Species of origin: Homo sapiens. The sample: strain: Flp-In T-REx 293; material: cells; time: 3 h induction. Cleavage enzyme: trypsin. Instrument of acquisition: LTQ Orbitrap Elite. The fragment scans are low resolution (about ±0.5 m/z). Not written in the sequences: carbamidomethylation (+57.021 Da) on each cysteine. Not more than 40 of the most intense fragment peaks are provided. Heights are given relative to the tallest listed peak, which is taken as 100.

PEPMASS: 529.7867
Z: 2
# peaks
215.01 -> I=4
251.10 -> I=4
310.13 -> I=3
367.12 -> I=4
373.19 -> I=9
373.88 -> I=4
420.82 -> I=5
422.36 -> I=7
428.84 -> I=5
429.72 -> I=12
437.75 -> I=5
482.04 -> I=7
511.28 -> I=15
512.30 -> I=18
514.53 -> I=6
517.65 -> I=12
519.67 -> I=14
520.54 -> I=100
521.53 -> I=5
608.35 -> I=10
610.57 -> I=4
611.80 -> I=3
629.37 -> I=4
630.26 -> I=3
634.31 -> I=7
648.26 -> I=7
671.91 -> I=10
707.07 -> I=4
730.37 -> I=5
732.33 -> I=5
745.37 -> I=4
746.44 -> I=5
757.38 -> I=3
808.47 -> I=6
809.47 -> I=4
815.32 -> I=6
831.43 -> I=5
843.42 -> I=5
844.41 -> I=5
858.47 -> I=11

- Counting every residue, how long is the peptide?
  Peptide length = 9 residues.

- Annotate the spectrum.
  367.12: y3 | 629.37: y5 | 757.38: y6 | 858.47: y7 | 429.72: y7++ | 511.28: b5-H2O | 512.30: b5-NH3 or y4-H2O | 520.54: p-H2O++

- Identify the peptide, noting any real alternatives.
  SLTQVYESK(+4) - 95%

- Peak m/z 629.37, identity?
  mz=629.37; ion=y5; description=the last 5 residues (VYESK), charge 1+

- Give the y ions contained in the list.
  y3, y5, y6 and y7.

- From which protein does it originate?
  Golgin subfamily A member 4 (GOLGA4, Q13439), residues 883 to 891.